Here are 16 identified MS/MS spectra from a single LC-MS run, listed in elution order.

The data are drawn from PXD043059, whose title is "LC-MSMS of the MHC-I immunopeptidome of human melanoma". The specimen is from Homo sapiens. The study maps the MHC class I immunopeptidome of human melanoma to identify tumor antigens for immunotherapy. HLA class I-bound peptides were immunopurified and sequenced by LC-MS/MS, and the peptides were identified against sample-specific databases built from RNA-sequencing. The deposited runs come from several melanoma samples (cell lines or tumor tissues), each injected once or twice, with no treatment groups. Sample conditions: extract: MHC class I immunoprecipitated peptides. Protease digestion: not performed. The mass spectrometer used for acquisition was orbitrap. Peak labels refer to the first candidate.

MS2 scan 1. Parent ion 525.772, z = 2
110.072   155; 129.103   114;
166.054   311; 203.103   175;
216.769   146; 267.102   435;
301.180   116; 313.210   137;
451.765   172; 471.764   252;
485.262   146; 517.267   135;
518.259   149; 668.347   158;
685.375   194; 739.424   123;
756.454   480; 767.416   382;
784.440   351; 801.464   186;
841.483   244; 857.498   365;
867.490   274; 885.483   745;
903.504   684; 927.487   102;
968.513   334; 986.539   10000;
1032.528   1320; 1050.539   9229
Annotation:
1050.539: precursor
885.483: b8
267.102: y2
767.416: b7-NH3
857.498: a8
784.440: b7
166.054: y1
867.490: b8-H2O
685.375: b6
203.103: y2-CH4SO
668.347: b6-NH3
313.210: b2
517.267: precursor-NH3++
Candidates:
1. RRPSSTVTM(ox) (0.90)
Mods: oxidation on M9
Formula: C41H75N15O15S
Theoretical neutral mass: 1049.5288 Da
Source protein: F-box DNA helicase 1 (FBH1, Q8NFZ0)

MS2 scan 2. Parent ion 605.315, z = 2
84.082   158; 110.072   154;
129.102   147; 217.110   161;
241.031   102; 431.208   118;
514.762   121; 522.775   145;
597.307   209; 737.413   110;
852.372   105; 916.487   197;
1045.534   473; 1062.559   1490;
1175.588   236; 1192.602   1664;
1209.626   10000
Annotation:
1209.626: precursor
916.487: b7
110.072: imm H
522.775: b8++
431.208: y3
Candidates:
1. RLSHERHQF (0.90)
Mods: none
Formula: C52H80N20O14
Theoretical neutral mass: 1208.6163 Da
Source protein: Rab11 family-interacting protein 3 (RAB11FIP3, O75154)

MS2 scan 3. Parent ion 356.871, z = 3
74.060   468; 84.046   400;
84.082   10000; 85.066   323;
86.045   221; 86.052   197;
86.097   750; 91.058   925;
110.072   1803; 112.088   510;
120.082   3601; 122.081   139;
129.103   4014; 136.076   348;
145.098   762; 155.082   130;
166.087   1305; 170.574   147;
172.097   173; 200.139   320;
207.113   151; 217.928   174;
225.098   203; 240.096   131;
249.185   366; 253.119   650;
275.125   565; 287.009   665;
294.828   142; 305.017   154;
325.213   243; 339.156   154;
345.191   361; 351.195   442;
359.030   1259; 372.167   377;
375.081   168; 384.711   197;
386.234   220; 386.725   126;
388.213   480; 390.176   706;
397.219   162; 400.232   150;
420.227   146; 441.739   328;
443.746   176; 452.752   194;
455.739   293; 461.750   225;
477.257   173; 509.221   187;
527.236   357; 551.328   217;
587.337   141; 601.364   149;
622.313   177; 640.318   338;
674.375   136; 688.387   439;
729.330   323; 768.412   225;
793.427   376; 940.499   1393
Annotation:
84.082: imm K-NH3
120.082: imm F
110.072: imm H
940.499: y8
166.087: y1
86.097: imm L/I
390.176: y3
253.119: y2
74.060: imm T
351.195: precursor-NH3+++
372.167: y3-H2O
527.236: y4
640.318: y5
461.750: y8-H2O++
768.412: y6
384.711: y6++
509.221: y4-H2O
622.313: y5-H2O
443.746: b8-NH3++
400.232: b7-NH3++
420.227: y7++
Candidates:
1. KTAKLHHSF (0.99)
Mods: none
Formula: C49H77N15O12
Theoretical neutral mass: 1067.5876 Da
Source protein: ENTH domain-containing protein 1 (ENTHD1, Q8IYW4)

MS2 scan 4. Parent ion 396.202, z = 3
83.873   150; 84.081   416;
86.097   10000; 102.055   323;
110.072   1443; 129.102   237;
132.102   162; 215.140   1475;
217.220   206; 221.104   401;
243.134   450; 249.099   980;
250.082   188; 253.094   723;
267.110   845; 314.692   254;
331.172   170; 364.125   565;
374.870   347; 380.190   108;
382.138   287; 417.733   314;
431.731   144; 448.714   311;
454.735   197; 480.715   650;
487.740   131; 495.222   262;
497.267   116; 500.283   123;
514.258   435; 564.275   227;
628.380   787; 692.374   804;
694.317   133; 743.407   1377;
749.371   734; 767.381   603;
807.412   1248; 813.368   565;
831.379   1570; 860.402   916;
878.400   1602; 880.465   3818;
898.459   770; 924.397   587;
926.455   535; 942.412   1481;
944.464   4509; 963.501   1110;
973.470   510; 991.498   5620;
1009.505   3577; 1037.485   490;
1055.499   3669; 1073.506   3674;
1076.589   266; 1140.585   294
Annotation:
86.097: imm L/I
991.498: b8-CH4SO
944.464: y7
880.465: y7-CH4SO
1073.506: y8
1055.499: b8
1009.505: y8-CH4SO
215.140: a2
110.072: imm H
743.407: y6-CH4SO
807.412: y6
249.099: int. EH-H2O
267.110: int. EH
692.374: y5
628.380: y5-CH4SO
253.094: int. HD
364.125: int. EHD-H2O
926.455: y7-H2O
1037.485: b8-H2O
243.134: b2
84.081: imm K-NH3
374.870: precursor-CH4SO+++
102.055: imm E
382.138: int. EHD
495.222: b4
564.275: y4
454.735: b7++
132.102: y1
500.283: y4-CH4SO
380.190: b3
Candidates:
1. IEHDKREM(ox)I (0.99)
Mods: oxidation on M8
Formula: C49H83N15O17S
Theoretical neutral mass: 1185.5812 Da
Source protein: Rap1 GTPase-GDP dissociation stimulator 1 (RAP1GDS1, P52306)

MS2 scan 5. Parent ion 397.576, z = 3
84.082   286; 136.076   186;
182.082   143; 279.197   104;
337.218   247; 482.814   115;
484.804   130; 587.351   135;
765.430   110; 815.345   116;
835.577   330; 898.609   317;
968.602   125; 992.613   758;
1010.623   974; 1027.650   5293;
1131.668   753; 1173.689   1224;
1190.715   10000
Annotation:
1190.715: precursor
992.613: b8-NH3
84.082: imm K-NH3
136.076: imm Y
182.082: y1
765.430: y6
Candidates:
1. RIRKGRIEY (0.90)
Mods: none
Formula: C52H91N19O13
Theoretical neutral mass: 1189.7044 Da
Source protein: Chromobox protein homolog 6 (CBX6, O95503)

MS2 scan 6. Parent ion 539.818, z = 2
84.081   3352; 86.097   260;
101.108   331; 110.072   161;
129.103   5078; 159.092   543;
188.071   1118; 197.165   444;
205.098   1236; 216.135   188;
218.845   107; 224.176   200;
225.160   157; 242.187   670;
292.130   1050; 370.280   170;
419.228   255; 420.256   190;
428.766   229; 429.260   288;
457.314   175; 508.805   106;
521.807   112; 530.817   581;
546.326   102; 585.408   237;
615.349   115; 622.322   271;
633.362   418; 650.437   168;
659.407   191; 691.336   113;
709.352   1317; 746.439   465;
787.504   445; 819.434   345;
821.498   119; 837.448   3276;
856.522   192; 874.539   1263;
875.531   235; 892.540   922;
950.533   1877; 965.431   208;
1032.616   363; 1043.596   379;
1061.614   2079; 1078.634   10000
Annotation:
1078.634: precursor
84.081: imm K-NH3
837.448: y7
950.533: y8
709.352: y6
874.539: b8
205.098: y1
292.130: y2
242.187: b2
530.817: precursor-H2O++
159.092: imm W
787.504: b7
819.434: y7-H2O
101.108: a1
429.260: b8-NH3++
622.322: y5
86.097: imm L/I
419.228: y7++
585.408: b5
428.766: b8-H2O++
224.176: b2-H2O
856.522: b8-H2O
457.314: b4
370.280: b3
225.160: b2-NH3
691.336: y6-H2O
Candidates:
1. KLKSKTTSW (0.99)
Mods: none
Formula: C49H83N13O14
Theoretical neutral mass: 1077.6182 Da
Source protein: Unhealthy ribosome biogenesis protein 2 homolog (URB2, Q14146)

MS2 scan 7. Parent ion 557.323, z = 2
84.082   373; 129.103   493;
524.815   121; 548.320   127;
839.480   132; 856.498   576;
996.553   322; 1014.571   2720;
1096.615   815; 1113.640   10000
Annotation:
1113.640: precursor
856.498: y7
84.082: imm K-NH3
996.553: b8
839.480: y7-NH3
548.320: precursor-H2O++
Candidates:
1. KESELPRRV (0.90)
Mods: none
Formula: C47H84N16O15
Theoretical neutral mass: 1112.6302 Da
Source protein: Polymerase delta-interacting protein 3 (POLDIP3, Q9BY77)

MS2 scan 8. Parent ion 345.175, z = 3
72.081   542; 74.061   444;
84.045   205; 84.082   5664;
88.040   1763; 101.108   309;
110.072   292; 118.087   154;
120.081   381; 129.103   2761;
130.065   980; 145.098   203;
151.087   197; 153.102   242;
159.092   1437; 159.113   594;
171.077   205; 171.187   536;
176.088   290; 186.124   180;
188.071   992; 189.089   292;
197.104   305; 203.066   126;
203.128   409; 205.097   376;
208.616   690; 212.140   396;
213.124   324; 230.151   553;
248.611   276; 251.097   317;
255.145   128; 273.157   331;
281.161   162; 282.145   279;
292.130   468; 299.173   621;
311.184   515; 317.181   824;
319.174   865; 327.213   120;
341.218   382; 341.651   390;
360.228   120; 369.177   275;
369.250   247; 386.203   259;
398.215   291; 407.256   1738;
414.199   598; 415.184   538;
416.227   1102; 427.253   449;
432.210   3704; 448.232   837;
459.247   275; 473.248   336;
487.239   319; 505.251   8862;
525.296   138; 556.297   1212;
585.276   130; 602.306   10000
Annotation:
602.306: y5
505.251: y4
84.082: imm K-NH3
432.210: b4
88.040: imm D
448.232: y3
317.181: b3
299.173: b3-H2O
414.199: b4-H2O
230.151: b2
415.184: b4-NH3
311.184: int. PGR
292.130: y2
74.061: imm T
212.140: b2-H2O
205.097: y1
213.124: b2-NH3
487.239: y4-H2O
101.108: a1
189.089: int. TS
398.215: int. PGRS
171.077: int. TS-H2O
585.276: y5-NH3
203.066: int. SD
Candidates:
1. KTSDPGRSW (0.99)
Mods: none
Formula: C44H68N14O15
Theoretical neutral mass: 1032.4989 Da
Source protein: Spatacsin (SPG11, Q96JI7)

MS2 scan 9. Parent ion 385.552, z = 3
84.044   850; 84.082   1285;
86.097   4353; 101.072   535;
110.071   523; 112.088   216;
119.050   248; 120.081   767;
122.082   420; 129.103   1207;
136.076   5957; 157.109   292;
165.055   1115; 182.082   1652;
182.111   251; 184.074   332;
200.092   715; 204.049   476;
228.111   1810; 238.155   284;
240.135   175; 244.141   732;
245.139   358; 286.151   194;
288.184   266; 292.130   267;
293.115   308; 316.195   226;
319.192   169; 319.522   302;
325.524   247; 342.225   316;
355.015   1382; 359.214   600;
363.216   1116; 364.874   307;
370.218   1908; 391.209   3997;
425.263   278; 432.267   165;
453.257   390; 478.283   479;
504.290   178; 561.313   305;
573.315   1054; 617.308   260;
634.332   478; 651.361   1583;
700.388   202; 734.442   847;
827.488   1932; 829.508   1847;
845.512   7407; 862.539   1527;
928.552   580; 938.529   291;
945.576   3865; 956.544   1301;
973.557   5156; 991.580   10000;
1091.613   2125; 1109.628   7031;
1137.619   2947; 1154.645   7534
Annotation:
1154.645: precursor
845.512: b7
136.076: imm Y
973.557: b8
86.097: imm L/I
391.209: b3
945.576: a8
827.488: b7-H2O
182.082: y1
651.361: y5
956.544: b8-NH3
84.082: imm K-NH3
363.216: a3
84.044: imm Q-NH3
120.081: imm F
244.141: b2
359.214: b6++
101.072: imm Q
478.283: b8-H2O++
634.332: y5-NH3
342.225: int. GRK
293.115: y2-NH3
561.313: b5
292.130: y2-H2O
112.088: imm R-NH3
700.388: b6-NH3
504.290: b4
Candidates:
1. RSFLGRKQY (0.99)
Mods: none
Formula: C52H83N17O13
Theoretical neutral mass: 1153.6356 Da
Source protein: Spermatogenesis-associated protein 17 (SPATA17, Q96L03)

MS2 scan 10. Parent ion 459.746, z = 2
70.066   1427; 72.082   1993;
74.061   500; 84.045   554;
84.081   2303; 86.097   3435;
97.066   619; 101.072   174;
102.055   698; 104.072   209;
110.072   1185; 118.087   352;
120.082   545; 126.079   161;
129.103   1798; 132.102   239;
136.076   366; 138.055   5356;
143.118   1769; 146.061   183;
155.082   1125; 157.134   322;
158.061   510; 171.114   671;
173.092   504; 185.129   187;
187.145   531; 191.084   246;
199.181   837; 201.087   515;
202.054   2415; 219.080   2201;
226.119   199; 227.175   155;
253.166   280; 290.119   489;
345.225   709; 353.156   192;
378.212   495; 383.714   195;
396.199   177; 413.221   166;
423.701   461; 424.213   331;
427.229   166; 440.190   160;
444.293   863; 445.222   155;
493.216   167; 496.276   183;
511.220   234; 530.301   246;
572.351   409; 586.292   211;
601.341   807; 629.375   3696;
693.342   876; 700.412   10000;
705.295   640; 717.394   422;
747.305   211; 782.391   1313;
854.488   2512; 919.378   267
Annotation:
700.412: y7
629.375: y6
219.080: b2
72.082: imm V
155.082: b2-CH4SO
444.293: y4
345.225: y3
84.045: imm Q-NH3
290.119: b3
572.351: y5
118.087: y1
191.084: a2
226.119: b3-CH4SO
101.072: imm Q
Candidates:
1. AM(ox)AGQVARV (0.99)
Mods: oxidation on M2
Formula: C37H67N13O12S
Theoretical neutral mass: 917.4753 Da
Source protein: Zinc finger protein 407 (ZNF407, Q9C0G0)

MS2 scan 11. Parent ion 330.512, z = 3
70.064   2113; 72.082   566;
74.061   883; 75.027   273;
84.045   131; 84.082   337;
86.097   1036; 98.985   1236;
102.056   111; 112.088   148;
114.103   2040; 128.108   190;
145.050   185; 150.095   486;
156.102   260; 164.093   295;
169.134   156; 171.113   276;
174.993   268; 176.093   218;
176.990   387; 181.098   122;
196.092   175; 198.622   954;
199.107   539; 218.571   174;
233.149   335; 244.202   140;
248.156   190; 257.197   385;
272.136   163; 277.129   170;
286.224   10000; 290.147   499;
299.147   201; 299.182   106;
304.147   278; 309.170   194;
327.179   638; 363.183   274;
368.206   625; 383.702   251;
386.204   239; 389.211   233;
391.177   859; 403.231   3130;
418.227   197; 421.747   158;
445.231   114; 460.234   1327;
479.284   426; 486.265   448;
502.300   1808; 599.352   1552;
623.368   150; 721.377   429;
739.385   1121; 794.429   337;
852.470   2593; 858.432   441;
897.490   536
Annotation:
403.231: y3
70.064: imm P
502.300: y4
599.352: y5
86.097: imm L/I
391.177: b3
327.179: b3-CH4SO
72.082: imm V
858.432: b7
794.429: b7-CH4SO
304.147: b2
363.183: a3
386.204: y3-NH3
196.092: b3++
421.747: y7++
112.088: imm R-NH3
Candidates:
1. M(ox)RSPVRDL (0.99)
Mods: oxidation on M1
Formula: C40H72N14O13S
Theoretical neutral mass: 988.5124 Da
Source protein: Sialin (SLC17A5, Q9NRA2)

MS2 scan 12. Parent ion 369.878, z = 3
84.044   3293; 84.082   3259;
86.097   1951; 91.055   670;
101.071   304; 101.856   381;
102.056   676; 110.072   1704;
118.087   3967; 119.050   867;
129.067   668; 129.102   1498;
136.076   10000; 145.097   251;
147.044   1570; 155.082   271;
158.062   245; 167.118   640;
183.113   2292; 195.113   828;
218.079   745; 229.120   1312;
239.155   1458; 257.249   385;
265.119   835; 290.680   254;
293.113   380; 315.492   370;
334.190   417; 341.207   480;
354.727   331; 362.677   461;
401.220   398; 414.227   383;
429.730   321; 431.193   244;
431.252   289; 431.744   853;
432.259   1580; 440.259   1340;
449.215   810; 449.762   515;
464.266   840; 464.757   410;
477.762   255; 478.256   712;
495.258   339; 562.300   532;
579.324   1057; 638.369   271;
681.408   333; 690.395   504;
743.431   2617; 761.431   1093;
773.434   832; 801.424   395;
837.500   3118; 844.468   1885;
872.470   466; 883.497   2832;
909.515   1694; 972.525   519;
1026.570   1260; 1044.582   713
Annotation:
136.076: imm Y
118.087: y1
84.044: imm E-H2O
84.082: imm K-NH3
86.097: imm L/I
844.468: b7-H2O
229.120: y2-NH3
761.431: b6
431.744: b7++
464.266: y8-NH3++
265.119: a2
449.215: b3
102.056: imm E
562.300: b4
972.525: b8-H2O
690.395: b5
293.113: b2
101.071: imm Q
Candidates:
1. YERLKATQV (0.99)
Mods: none
Formula: C49H82N14O15
Theoretical neutral mass: 1106.6084 Da
Source protein: Gelsolin (GSN, P06396)

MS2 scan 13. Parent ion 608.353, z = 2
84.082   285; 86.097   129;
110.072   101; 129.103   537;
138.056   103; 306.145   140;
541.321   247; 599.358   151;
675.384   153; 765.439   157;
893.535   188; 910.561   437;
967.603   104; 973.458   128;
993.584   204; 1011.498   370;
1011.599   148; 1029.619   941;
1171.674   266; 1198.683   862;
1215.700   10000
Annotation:
1215.700: precursor
910.561: b7
84.082: imm K-NH3
541.321: b4
893.535: b7-NH3
765.439: b6-NH3
675.384: y5
1011.599: b8
306.145: y2
86.097: imm L/I
Candidates:
1. RLRDQIKTW (0.90)
Mods: none
Formula: C54H90N18O14
Theoretical neutral mass: 1214.6884 Da
Source protein: CCR4-NOT transcription complex subunit 3 (CNOT3, O75175)

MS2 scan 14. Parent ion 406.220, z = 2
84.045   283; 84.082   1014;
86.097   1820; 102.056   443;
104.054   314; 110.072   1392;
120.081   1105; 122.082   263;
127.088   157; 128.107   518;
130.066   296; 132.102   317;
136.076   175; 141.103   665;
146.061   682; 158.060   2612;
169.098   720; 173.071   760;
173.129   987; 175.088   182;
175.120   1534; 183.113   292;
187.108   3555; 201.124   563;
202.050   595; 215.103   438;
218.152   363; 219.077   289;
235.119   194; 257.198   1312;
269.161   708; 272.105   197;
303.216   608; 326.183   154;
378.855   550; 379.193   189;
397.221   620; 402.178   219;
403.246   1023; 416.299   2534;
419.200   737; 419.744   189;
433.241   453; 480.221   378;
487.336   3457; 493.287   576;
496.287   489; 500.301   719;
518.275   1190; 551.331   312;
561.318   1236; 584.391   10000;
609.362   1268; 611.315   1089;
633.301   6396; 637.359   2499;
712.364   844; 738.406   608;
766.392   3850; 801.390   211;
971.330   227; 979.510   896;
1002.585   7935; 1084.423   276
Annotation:
86.097: imm L/I
110.072: imm H
611.315: y6
173.129: a2
712.364: y7
269.161: y2
397.221: y4
201.124: b2
496.287: y5
132.102: y1
183.113: b2-H2O
326.183: y3
Candidates:
1. VTDVAGHL (0.90)
Mods: none
Formula: C35H58N10O12
Theoretical neutral mass: 810.4236 Da
Source protein: Volume-regulated anion channel subunit LRRC8E (LRRC8E, Q6NSJ5)

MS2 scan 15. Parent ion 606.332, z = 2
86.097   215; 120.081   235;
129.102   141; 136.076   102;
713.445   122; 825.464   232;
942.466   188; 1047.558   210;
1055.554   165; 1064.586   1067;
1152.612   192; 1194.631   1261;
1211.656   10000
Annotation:
1211.656: precursor
120.081: imm F
825.464: b7-NH3
86.097: imm L/I
942.466: y8
1055.554: y9
713.445: b6
Candidates:
1. RISSIREFGF (0.90)
Mods: none
Formula: C55H86N16O15
Theoretical neutral mass: 1210.6459 Da
Source protein: Tetratricopeptide repeat protein 14 (TTC14, Q96N46)

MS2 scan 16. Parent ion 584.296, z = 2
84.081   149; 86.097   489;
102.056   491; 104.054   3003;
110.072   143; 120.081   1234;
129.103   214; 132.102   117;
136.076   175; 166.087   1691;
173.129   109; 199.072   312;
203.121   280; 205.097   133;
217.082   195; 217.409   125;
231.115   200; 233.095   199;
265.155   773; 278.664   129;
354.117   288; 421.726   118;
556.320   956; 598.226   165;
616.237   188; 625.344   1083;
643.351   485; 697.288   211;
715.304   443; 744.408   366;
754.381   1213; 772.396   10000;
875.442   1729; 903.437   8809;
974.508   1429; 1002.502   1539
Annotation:
772.396: b8
903.437: b9
104.054: imm M
875.442: a9
166.087: y1
1002.502: b10
974.508: a10
120.081: imm F
754.381: b8-H2O
625.344: b7-H2O
556.320: b6
265.155: y2
102.056: imm E
643.351: b7
199.072: int. SE-H2O
203.121: int. MV-CO
231.115: int. MV
217.082: int. SE
278.664: b6++
Candidates:
1. RVSGGVSEMVF (0.99)
Mods: none
Formula: C50H82N14O16S
Theoretical neutral mass: 1166.5754 Da
Source protein: Receptor-type tyrosine-protein phosphatase zeta (PTPRZ1, P23471)